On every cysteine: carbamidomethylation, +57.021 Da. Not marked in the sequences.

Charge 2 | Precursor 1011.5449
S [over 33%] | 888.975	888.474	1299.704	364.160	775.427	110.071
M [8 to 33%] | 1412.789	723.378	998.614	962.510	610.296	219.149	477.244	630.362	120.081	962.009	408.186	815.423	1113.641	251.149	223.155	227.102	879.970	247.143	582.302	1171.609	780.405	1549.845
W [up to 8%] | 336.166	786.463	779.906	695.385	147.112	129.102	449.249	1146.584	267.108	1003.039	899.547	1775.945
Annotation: 147.11 = y1 +K, 630.36 = y6, 786.46 = y7 +R, 899.55 = y8 +L, 998.61 = y9 +V, 1113.64 = y10 +D, 1299.70 = y12 +GE, 1412.79 = y13 +I, 1549.85 = y14 +H, 775.43 = y14++, 1775.95 = y16 +PE, 888.47 = y16++, 962.01 = y17++ +F, 247.14 = b2 +VF, 610.30 = b5 +PEH, 723.38 = b6 +I, 780.41 = b7 +G, 129.10 = y1-H2O, 219.15 = a2, 582.30 = a5, 695.39 = a6, 223.16 = int HI-CO, 227.10 = int PE, 251.15 = int HI, 267.11 = int EH, 364.16 = int PEH, 477.24 = int PEHI, 110.07 = immonium H, 120.08 = immonium F, 888.98 = y16++ M+1, 962.51 = y17++ M+1
What it could be: {"VFPEHIGEDVLRPAMLAK": "99%"}
Calculated monoisotopic mass: 2021.0768 Da | Precursor error: -0.8 ppm | Matched intensity: 90% | Cleavages seen: 12 of 17 | Protein: KIF-binding protein (KIFBP, Q96EK5) | Protein's organism: Homo sapiens | Measured neutral mass: 2021.075 Da | Order taken from the database: P3-E4, P13-A17

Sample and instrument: Sample origin: Homo sapiens. Sample conditions: strain: HEK293; material: cells; extract: total proteome; method: SILAC labelling; fraction: 07. The protease used was trypsin. Fragmentation was carried out by HCD.